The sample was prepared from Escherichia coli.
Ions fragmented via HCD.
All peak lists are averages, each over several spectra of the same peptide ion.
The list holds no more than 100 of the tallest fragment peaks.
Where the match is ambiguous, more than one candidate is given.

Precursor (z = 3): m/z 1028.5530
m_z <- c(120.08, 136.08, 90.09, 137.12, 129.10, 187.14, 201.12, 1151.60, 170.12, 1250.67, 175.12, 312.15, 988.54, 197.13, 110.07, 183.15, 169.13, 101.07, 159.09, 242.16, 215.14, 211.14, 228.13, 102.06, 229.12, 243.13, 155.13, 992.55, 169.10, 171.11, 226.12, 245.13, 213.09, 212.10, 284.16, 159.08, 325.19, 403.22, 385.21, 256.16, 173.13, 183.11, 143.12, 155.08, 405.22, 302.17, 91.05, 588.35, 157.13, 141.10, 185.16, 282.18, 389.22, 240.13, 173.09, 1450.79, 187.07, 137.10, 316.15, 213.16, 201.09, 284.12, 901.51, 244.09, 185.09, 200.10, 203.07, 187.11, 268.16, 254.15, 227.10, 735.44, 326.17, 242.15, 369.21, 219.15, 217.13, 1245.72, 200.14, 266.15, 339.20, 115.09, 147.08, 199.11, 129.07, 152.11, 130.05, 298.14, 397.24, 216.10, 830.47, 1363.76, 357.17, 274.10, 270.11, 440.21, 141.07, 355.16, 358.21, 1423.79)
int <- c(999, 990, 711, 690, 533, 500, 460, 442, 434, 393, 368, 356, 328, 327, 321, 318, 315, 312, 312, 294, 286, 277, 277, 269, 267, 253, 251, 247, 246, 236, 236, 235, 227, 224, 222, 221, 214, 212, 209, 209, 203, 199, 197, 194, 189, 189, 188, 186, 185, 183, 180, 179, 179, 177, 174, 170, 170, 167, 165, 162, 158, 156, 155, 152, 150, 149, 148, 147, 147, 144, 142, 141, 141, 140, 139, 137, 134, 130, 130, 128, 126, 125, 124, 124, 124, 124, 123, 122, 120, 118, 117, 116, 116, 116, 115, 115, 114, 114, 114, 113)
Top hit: FVNILMVDGKKSTAESIVYSALETLAQR
Certainty: 90%
Molecular formula: C137H227N35O43S; Monoisotopic mass: 3082.6373 Da; Explained intensity: 22%; From protein: Small ribosomal subunit protein uS7 (rpsG, P02359); Residues: 26-53; Protein's organism: Escherichia coli; Order not fixed by the main ion series: F1-E15, L22-E23, T24-Q27
Matched peaks:
ion	m/z
imm Q	101.07
imm E	102.06
imm F	120.08
imm Y	136.08
y1	175.12
a2	219.15
internal-ILM	358.21
y5	588.35
y7	830.47
y8	901.51
y9	988.54
y10	1151.60
y11	1250.67
y12	1363.76
y13	1450.79